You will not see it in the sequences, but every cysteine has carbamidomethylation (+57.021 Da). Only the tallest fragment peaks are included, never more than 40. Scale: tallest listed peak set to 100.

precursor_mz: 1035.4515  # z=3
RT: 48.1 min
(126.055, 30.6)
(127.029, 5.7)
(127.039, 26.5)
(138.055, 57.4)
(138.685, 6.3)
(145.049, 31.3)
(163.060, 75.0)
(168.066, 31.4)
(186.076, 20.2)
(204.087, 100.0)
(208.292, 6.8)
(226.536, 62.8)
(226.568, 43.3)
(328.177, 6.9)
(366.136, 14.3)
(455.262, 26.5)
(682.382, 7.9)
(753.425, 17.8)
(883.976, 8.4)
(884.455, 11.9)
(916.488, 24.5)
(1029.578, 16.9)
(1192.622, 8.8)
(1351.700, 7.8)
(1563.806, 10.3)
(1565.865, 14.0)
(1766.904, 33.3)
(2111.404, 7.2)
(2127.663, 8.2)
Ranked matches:
- VN(HexNAc2Hex7)GTYLYAQVPGGPK (90%)
Modifications: an N-glycan of composition HexNAc2Hex7 on N2
Elemental formula: C130H206N20O66
Precursor mass error: -1.7 ppm
Bonds covered: 6 of 14
Observed mass: 3103.333 Da
Assignments:
mz,ion
204.087,oxonium HexNAc
138.055,oxonium HexNAc fragment
1766.904,Y1
168.066,oxonium HexNAc-2H2O
455.262,y5
916.488,y9
186.076,oxonium HexNAc-H2O
753.425,y8
1029.578,y10
366.136,oxonium HexHexNAc
1563.806,Y0
1192.622,y11
682.382,y7

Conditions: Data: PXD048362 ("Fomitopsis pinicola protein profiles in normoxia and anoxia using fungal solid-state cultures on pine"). Species of origin: Fomitopsis pinicola. The protein sample was treated with trypsin for digestion. The instrument in this experiment was Orbitrap Exploris 480.